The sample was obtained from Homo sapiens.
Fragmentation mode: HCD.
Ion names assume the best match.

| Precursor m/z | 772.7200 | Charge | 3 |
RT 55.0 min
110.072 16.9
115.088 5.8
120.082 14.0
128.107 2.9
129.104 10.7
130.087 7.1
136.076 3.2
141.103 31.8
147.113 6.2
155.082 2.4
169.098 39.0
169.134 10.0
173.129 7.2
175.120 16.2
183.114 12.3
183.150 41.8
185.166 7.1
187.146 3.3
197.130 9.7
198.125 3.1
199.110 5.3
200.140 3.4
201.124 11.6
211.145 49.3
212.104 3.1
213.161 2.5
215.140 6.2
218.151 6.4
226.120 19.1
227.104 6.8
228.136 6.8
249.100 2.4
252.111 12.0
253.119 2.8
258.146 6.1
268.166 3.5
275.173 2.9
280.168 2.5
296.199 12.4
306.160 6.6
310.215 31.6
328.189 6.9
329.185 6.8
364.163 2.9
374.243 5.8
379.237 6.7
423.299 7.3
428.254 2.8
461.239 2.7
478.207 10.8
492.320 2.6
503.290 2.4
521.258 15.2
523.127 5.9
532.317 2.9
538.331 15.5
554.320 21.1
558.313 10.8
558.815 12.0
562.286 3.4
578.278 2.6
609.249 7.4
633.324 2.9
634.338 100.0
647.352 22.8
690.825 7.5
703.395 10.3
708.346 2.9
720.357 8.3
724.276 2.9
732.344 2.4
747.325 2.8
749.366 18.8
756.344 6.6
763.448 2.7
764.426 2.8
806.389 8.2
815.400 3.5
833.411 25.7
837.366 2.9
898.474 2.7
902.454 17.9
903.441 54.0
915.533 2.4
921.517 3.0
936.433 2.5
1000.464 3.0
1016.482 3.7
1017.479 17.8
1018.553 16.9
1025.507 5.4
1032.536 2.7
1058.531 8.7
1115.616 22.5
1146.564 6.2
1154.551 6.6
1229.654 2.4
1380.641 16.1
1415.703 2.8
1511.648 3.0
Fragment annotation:
110.072: imm(H)
141.103: a2
169.098: b2
175.120: y1
228.136: internal LGG
268.166: b3
306.160: y2
310.215: internal VPL
328.189: internal VID
329.185: internal LGGT
364.163: internal PEH
423.299: internal PLVI
478.207: internal PEHN
521.258: y5
538.331: internal PLVID
634.338: y6
690.825: y13++
732.344: y7-NH3
749.366: y7
756.344: y14++
806.389: y8
833.411: b16-NH3++
903.441: y9
1000.464: y10-NH3
1016.482: y19-NH3++
1017.479: y10
1154.551: y11
1380.641: y13
ID: APVPLVIDMPEHNPGN[Deamidated]LGGTMR (confidence 0.90)
Modifications: deamidation on N16; Formula: C100H162N28O31S2; Calculated monoisotopic mass: 2315.1402 Da; Bond coverage: 13 of 21; Protein: CTP synthase 2 (CTPS2, Q9NRF8); Protein positions: 428-449; Organism: Homo sapiens; Observed mass: 2315.138 Da